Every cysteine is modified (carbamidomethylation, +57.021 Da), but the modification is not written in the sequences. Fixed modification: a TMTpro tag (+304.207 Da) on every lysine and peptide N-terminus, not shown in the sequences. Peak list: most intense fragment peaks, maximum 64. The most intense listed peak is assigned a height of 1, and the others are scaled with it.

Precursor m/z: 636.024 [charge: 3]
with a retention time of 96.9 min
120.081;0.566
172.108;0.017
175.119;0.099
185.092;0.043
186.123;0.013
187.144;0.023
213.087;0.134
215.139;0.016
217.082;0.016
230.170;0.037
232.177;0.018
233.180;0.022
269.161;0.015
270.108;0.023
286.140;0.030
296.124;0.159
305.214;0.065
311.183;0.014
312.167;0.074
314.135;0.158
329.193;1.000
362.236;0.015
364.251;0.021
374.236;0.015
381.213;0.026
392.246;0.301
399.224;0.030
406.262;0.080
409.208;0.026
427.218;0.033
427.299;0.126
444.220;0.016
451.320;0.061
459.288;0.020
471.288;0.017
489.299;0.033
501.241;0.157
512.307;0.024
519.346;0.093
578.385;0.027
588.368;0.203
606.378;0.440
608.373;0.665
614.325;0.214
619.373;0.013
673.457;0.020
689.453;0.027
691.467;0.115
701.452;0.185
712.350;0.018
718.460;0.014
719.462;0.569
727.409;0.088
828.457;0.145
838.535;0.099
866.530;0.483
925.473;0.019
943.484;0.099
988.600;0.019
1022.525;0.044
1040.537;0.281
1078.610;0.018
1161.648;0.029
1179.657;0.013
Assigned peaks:
y1 175.119
y3 329.193
y4 444.220
y5 501.241
y6 614.325
y7 727.409
y8 828.457
y9 943.484
y10 1040.537
b1 406.262
b2 519.346
b3 606.378
b4 719.462
b5 866.530
b7 1078.610
b8 1179.657
y3-H2O 311.183
y3-NH3 312.167
y9-H2O 925.473
y10-H2O 1022.525
b3-H2O 588.368
b4-H2O 701.452
b8-H2O 1161.648
a3 578.385
a4 691.467
a5 838.535
int PD-CO 185.092
int TL-CO 187.144
int PD 213.087
int TL 215.139
int DT 217.082
int GDP 270.108
int LGD 286.140
int PDT-H2O 296.124
int PDT 314.135
int LLGD 399.224
int PDTL 427.218
imm F 120.081
whole tag 305.214
Assignment: TLSLFPDTLLGDPGR (prob. 99%)
PTMs: only the fixed ones | Theoretical neutral mass: 1905.0532 Da | Bonds covered: 13 of 14 | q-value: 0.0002 | Protein's organism: Rattus norvegicus | Order not fixed by the main ion series: P13-G14

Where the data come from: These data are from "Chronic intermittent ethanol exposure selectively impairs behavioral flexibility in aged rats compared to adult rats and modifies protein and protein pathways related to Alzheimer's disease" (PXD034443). Sample organism: Rattus norvegicus. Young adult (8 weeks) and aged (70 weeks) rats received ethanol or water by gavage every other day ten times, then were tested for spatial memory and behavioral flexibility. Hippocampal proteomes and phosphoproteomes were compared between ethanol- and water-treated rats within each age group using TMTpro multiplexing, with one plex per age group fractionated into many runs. Recorded for this sample: material: hippocampus; time: aged (70 weeks old at start); tmt mix: ethanol gavage and water gavage rats; fraction: 12. The digestion used trypsin. The mass spectrometer used for acquisition was Q Exactive HF.